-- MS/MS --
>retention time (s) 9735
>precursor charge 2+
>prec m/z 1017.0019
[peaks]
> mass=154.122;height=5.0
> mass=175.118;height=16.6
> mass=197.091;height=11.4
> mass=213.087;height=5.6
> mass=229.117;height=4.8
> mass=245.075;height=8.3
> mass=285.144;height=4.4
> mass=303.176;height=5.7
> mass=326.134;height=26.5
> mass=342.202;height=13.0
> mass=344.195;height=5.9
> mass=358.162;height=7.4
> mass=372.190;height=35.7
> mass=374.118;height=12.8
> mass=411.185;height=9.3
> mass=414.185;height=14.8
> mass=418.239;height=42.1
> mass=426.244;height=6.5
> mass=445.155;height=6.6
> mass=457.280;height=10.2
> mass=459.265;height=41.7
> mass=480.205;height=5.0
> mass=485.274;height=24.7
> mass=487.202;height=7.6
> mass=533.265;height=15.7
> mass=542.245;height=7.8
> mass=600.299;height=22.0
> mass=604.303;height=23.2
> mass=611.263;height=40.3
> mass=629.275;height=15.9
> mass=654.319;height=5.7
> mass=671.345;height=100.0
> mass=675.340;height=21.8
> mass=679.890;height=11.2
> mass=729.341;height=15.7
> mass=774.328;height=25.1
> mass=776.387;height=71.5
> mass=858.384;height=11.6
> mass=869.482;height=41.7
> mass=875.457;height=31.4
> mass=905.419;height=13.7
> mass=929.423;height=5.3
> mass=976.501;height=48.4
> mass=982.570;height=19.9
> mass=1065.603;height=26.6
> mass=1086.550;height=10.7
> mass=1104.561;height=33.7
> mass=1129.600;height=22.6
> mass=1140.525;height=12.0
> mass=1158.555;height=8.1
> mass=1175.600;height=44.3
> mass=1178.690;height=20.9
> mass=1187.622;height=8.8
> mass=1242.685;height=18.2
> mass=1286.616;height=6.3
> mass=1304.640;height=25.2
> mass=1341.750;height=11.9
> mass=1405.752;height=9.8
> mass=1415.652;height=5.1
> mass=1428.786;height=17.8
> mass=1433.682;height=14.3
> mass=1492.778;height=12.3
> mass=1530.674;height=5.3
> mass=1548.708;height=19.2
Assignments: 175.118 (y1 +R); 418.239 (y4 +GSV); 533.265 (y5 +D); 604.303 (y6 +A); 675.340 (y7 +A); 776.387 (y8 +T); 875.457 (y9 +V); 976.501 (y10 +T); 1104.561 (y11 +Q); 1175.600 (y12 +A); 1304.640 (y13 +E); 1433.682 (y14 +E); 1548.708 (y15 +D); 372.190 (b3 +(-17.03)-QFL); 485.274 (b4 +L); 600.299 (b5 +D); 729.341 (b6 +E); 858.384 (b7 +E); 929.423 (b8 +A); 1086.550 (y11-H2O); 1140.525 (b10-H2O); 344.195 (a3); 457.280 (a4); 229.117 (internal LD); 245.075 (internal DE); 342.202 (internal LLD); 358.162 (internal LDE); 374.118 (internal DEE); 445.155 (internal DEEA); 487.202 (internal LDEE)
What it could be: {"(-17.03)-QFLLDEEAQTVTAADGSVR": "highly likely"}
Theoretical neutral mass: 2031.9749 Da; Precursor mass error: +7.0 ppm; Intensity explained: 51%; Bond coverage: 14 of 18; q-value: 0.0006; Observed mass: 2031.989 Da; Order not shown by the fragments: Q1-L3, G16-V18

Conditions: Biological source: Chlamydomonas reinhardtii. The study maps in vivo protease substrates of the two metacaspases (type I and type II) of the green alga Chlamydomonas reinhardtii under standard conditions and salt stress. Wild type and each metacaspase mutant were differentially labelled at protein N-termini, mixed 1:1, and N-terminal peptides enriched, giving four mixed samples (two mutants by two conditions). Protein cleavage by trypsin. Instrument of acquisition: Q Exactive HF.